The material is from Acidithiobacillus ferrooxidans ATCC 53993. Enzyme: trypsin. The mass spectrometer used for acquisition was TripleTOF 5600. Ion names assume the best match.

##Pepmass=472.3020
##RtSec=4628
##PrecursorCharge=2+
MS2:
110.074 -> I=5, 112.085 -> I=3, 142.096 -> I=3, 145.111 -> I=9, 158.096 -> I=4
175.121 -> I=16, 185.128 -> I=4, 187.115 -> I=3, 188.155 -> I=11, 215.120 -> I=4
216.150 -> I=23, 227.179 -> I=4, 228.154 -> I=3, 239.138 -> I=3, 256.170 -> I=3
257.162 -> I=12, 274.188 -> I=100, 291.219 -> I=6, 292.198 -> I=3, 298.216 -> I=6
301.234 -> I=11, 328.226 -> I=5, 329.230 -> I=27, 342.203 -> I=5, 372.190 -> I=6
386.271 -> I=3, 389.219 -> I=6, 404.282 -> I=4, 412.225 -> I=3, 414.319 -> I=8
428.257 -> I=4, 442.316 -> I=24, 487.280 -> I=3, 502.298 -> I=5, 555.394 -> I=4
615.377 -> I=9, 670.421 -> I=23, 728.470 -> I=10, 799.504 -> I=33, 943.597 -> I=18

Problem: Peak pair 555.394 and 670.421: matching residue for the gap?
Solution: The difference is 115.027, which corresponds to aspartate (D), residue mass 115.027.

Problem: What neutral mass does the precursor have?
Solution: It is 942.589 Da, since (m/z − 1.00728) × 2 gives that value.

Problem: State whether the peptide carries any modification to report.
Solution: Modified: yes (an iTRAQ 4-plex tag on the N-terminus).

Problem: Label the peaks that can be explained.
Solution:
- cleaved tag, 145.111
- y1+, 175.121
- a1+, 188.155
- b1+, 216.150
- y2-NH3+, 257.162
- y2+, 274.188
- a2+, 301.234
- b2+, 329.230
- int LID, 342.203
- y3-NH3+, 372.190
- y3+, 389.219
- a3+, 414.319
- b3+, 442.316
- y4+, 502.298
- b4+, 555.394
- y5+, 615.377
- b5+, 670.421
- y6+, 728.470

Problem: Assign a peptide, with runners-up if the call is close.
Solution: (itraq4)-AILIDVR (0.99)

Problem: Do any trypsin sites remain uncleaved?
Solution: No.

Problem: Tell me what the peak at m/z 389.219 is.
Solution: Identity of m/z 389.219: y3+ - the last 3 residues (DVR), charge 1+.

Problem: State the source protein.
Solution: Rhodanese-like protein P16.2 (Q5G252), residues 40 to 46; the same sequence is also encoded elsewhere (other genes: 2).

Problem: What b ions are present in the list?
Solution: b1, b2, b3, b4 and b5.